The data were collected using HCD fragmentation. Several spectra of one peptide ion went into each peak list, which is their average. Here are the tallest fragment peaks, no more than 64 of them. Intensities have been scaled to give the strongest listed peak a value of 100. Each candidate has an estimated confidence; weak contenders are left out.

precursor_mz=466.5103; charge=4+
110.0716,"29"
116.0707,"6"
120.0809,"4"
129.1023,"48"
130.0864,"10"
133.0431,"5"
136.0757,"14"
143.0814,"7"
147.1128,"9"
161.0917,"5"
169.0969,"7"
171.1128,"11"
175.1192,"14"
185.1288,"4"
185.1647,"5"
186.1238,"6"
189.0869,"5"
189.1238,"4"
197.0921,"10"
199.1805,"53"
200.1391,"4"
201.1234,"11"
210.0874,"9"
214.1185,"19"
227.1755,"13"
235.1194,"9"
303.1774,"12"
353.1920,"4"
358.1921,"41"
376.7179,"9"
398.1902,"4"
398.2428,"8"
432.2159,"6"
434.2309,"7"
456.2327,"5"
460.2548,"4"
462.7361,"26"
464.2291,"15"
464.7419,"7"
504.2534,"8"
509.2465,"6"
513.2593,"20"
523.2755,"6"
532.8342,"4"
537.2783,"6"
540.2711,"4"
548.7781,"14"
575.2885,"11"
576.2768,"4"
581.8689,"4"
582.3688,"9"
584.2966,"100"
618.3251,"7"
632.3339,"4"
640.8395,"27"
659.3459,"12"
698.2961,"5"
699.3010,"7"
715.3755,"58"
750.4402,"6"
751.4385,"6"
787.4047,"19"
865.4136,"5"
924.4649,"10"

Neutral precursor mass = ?
Neutral mass: 1862.012 Da; formula: (m/z − 1.00728) × 4.

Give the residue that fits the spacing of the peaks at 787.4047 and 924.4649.
The separation is 137.0602, consistent with histidine (H) at residue mass 137.0589.

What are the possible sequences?
VDVRIIAATHQNLEQR (prob. 99%)

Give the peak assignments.
y1 (175.1192), y2 (303.1774), y3 (432.2159), y5 (659.3459), y6 (787.4047), y7 (924.4649), y7++ (462.7361), y8++ (513.2593), y9++ (548.7781), y10++ (584.2966), y11++ (640.8395), y8-H2O++ (504.2534), y10-H2O++ (575.2885), b2-H2O (197.0921), internal-AA (143.0814), internal-IA (185.1288), internal-II-CO (199.1805), internal-II (227.1755), imm. H (110.0716)

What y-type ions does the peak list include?
y1, y2, y3, y5, y6, y7, y8, y9, y10 and y11.

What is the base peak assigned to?
The annotation at m/z 584.2966 is y10++, which stands for the last 10 residues (AATHQNLEQR), charge 2+.

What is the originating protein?
DNA-binding transcriptional regulator NtrC (glnG, P0AFB8), residues 272 to 287.